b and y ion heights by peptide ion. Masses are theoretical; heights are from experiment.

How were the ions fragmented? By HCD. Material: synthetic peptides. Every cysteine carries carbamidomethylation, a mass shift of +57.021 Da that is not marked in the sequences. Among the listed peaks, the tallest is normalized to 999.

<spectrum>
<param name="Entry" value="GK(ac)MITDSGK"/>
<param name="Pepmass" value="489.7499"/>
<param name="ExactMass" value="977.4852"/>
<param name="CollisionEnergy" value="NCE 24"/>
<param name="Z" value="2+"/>
<msms>
  <Peak mass="204.134" y="20" label="y2"/>
  <Peak mass="228.134" y="649" label="b2"/>
  <Peak mass="291.166" y="70" label="y3"/>
  <Peak mass="359.175" y="190" label="b3"/>
  <Peak mass="406.193" y="40" label="y4"/>
  <Peak mass="461.239" y="60" label="y8(2+)"/>
  <Peak mass="507.241" y="220" label="y5"/>
  <Peak mass="620.325" y="370" label="y6"/>
  <Peak mass="751.365" y="999" label="y7"/>
</msms>
</spectrum>

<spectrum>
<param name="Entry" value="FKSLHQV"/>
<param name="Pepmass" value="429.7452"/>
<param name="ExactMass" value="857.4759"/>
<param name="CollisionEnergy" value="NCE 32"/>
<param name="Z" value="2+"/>
<msms>
  <Peak mass="118.086" y="130" label="y1"/>
  <Peak mass="246.145" y="210" label="y2"/>
  <Peak mass="276.171" y="240" label="b2"/>
  <Peak mass="307.176" y="70" label="b5(2+)"/>
  <Peak mass="356.211" y="250" label="y6(2+)"/>
  <Peak mass="363.203" y="70" label="b3"/>
  <Peak mass="371.206" y="180" label="b6(2+)"/>
  <Peak mass="383.204" y="819" label="y3"/>
  <Peak mass="496.288" y="90" label="y4"/>
  <Peak mass="583.320" y="999" label="y5"/>
  <Peak mass="613.346" y="380" label="b5"/>
  <Peak mass="711.415" y="380" label="y6"/>
  <Peak mass="741.404" y="50" label="b6"/>
</msms>
</spectrum>

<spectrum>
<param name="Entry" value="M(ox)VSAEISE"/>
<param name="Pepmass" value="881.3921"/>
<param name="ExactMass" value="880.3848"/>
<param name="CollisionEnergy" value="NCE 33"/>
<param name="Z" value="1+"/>
<msms>
  <Peak mass="148.060" y="40" label="y1"/>
  <Peak mass="235.092" y="160" label="y2"/>
  <Peak mass="247.111" y="999" label="b2"/>
  <Peak mass="334.143" y="619" label="b3"/>
  <Peak mass="348.177" y="80" label="y3"/>
  <Peak mass="405.180" y="300" label="b4"/>
  <Peak mass="477.219" y="30" label="y4"/>
  <Peak mass="534.223" y="859" label="b5"/>
  <Peak mass="635.288" y="30" label="y6"/>
  <Peak mass="647.307" y="110" label="b6"/>
</msms>
</spectrum>

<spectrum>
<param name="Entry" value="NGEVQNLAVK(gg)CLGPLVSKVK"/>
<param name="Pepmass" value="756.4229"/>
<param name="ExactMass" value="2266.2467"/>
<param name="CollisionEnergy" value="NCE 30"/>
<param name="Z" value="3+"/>
<msms>
  <Peak mass="147.113" y="180" label="y1"/>
  <Peak mass="172.072" y="400" label="b2"/>
  <Peak mass="246.181" y="60" label="y2"/>
  <Peak mass="301.114" y="819" label="b3"/>
  <Peak mass="385.760" y="110" label="y7(2+)"/>
  <Peak mass="400.183" y="160" label="b4"/>
  <Peak mass="461.308" y="190" label="y4"/>
  <Peak mass="671.897" y="330" label="y11(2+)"/>
  <Peak mass="721.432" y="110" label="y12(2+)"/>
  <Peak mass="756.950" y="999" label="y13(2+)"/>
  <Peak mass="770.513" y="210" label="y7"/>
  <Peak mass="813.492" y="250" label="y14(2+)"/>
  <Peak mass="827.535" y="420" label="y8"/>
  <Peak mass="870.514" y="490" label="y15(2+)"/>
  <Peak mass="934.543" y="500" label="y16(2+)"/>
  <Peak mass="940.619" y="130" label="y9"/>
  <Peak mass="984.077" y="659" label="y17(2+)"/>
  <Peak mass="1048.598" y="170" label="y18(2+)"/>
  <Peak mass="1100.650" y="220" label="y10"/>
</msms>
</spectrum>

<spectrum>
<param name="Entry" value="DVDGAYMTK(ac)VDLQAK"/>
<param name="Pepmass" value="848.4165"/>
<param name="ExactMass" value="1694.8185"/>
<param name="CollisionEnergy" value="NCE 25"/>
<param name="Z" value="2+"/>
<msms>
  <Peak mass="147.113" y="70" label="y1"/>
  <Peak mass="215.103" y="170" label="b2"/>
  <Peak mass="218.150" y="220" label="y2"/>
  <Peak mass="330.130" y="100" label="b3"/>
  <Peak mass="346.208" y="150" label="y3"/>
  <Peak mass="387.151" y="170" label="b4"/>
  <Peak mass="458.188" y="390" label="b5"/>
  <Peak mass="459.293" y="140" label="y4"/>
  <Peak mass="574.320" y="440" label="y5"/>
  <Peak mass="619.826" y="160" label="y10(2+)"/>
  <Peak mass="621.251" y="250" label="b6"/>
  <Peak mass="673.388" y="350" label="y6"/>
  <Peak mass="683.855" y="30" label="y12(2+)"/>
  <Peak mass="741.369" y="120" label="y13(2+)"/>
  <Peak mass="752.292" y="130" label="b7"/>
  <Peak mass="843.493" y="340" label="y7"/>
  <Peak mass="853.340" y="60" label="b8"/>
  <Peak mass="944.541" y="829" label="y8"/>
  <Peak mass="1023.445" y="70" label="b9"/>
  <Peak mass="1075.582" y="979" label="y9"/>
  <Peak mass="1122.514" y="70" label="b10"/>
  <Peak mass="1238.645" y="999" label="y10"/>
  <Peak mass="1309.682" y="100" label="y11"/>
  <Peak mass="1366.703" y="120" label="y12"/>
  <Peak mass="1481.730" y="170" label="y13"/>
</msms>
</spectrum>

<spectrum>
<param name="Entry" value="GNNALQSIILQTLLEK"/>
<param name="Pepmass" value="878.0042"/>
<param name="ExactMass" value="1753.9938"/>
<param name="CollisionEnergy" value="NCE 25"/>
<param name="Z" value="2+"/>
<msms>
  <Peak mass="147.113" y="190" label="y1"/>
  <Peak mass="276.155" y="300" label="y2"/>
  <Peak mass="286.115" y="170" label="b3"/>
  <Peak mass="357.152" y="480" label="b4"/>
  <Peak mass="389.239" y="410" label="y3"/>
  <Peak mass="470.236" y="320" label="b5"/>
  <Peak mass="502.324" y="100" label="y4"/>
  <Peak mass="598.294" y="170" label="b6"/>
  <Peak mass="603.371" y="310" label="y5"/>
  <Peak mass="685.326" y="90" label="b7"/>
  <Peak mass="731.430" y="400" label="y6"/>
  <Peak mass="798.410" y="70" label="b8"/>
  <Peak mass="844.514" y="599" label="y7"/>
  <Peak mass="911.495" y="80" label="b9"/>
  <Peak mass="957.598" y="979" label="y8"/>
  <Peak mass="1070.682" y="410" label="y9"/>
  <Peak mass="1157.714" y="999" label="y10"/>
  <Peak mass="1285.773" y="979" label="y11"/>
  <Peak mass="1398.857" y="420" label="y12"/>
</msms>
</spectrum>